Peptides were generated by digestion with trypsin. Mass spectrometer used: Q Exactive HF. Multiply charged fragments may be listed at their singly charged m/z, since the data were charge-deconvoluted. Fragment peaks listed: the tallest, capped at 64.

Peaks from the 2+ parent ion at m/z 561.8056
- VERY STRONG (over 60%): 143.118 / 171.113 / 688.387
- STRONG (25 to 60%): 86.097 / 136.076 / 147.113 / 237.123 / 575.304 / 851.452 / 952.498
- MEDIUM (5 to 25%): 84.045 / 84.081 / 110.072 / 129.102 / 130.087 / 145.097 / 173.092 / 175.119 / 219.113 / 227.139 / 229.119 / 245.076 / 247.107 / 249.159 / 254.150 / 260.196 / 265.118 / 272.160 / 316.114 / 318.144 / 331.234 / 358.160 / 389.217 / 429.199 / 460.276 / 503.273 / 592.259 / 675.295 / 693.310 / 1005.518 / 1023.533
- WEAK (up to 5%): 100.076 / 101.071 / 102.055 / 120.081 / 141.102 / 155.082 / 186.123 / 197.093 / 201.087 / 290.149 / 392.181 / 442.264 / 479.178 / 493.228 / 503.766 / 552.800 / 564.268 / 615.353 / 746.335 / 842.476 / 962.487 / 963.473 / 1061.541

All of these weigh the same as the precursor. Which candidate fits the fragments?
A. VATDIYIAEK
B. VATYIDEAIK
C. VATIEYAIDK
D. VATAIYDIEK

B fits best.

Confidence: 0.99
What each peak is: 84.045 imm. E-H2O | 84.081 imm. K-NH3 | 86.097 imm. L/I | 102.055 imm. E | 129.102 y1-H2O | 130.087 y1-NH3 | 136.076 imm. Y | 143.118 a2 | 145.097 int. AT-CO | 147.113 y1 | 155.082 int. AT-H2O | 171.113 b2 | 173.092 int. AT | 201.087 int. EA | 229.119 int. ID | 237.123 int. TY-CO | 245.076 int. DE | 247.107 int. TY-H2O | 254.150 b3-H2O | 260.196 y2 | 265.118 int. TY | 272.160 b3 | 316.114 int. DEA | 331.234 y3 | 358.160 int. IDE | 392.181 int. YID | 429.199 int. IDEA | 442.264 y4-H2O | 460.276 y4 | 493.228 int. TYID | 552.800 parent-H2O++ | 575.304 y5 | 688.387 y6 | 851.452 y7 | 952.498 y8 | 1005.518 y9-H2O | 1023.533 y9